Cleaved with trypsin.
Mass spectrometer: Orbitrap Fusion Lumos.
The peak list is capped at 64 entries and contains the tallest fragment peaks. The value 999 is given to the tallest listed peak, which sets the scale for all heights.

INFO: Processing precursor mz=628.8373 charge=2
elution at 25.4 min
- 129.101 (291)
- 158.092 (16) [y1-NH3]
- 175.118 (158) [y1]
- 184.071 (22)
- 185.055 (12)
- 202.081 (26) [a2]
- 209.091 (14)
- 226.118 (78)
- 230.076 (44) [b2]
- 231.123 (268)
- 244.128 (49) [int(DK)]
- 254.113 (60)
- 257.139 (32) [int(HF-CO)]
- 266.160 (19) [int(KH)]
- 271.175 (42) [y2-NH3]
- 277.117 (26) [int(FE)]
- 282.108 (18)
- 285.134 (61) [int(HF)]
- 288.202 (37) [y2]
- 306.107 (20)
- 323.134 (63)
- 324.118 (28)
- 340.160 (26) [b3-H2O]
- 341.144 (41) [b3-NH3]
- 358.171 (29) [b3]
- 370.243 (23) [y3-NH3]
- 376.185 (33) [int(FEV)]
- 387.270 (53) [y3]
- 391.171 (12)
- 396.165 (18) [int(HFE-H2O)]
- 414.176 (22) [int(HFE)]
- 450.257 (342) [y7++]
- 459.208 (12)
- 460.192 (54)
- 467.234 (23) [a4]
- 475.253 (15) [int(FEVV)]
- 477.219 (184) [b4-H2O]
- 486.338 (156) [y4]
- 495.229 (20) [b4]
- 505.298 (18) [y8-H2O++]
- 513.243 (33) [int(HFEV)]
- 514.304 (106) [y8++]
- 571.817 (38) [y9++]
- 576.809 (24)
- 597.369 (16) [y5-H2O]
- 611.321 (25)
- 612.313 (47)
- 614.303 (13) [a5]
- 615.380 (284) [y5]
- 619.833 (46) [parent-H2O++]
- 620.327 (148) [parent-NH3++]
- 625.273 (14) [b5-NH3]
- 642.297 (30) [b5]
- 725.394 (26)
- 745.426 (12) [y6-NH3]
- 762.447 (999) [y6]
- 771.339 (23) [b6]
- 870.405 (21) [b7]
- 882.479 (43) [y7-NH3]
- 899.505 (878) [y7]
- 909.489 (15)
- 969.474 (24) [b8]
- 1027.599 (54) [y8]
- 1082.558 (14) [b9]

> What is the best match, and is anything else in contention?
NDKHFEVVIR
Confidence: confident, 99%

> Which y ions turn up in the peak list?
y1, y2, y3, y4, y5, y6, y7, y8 and y9.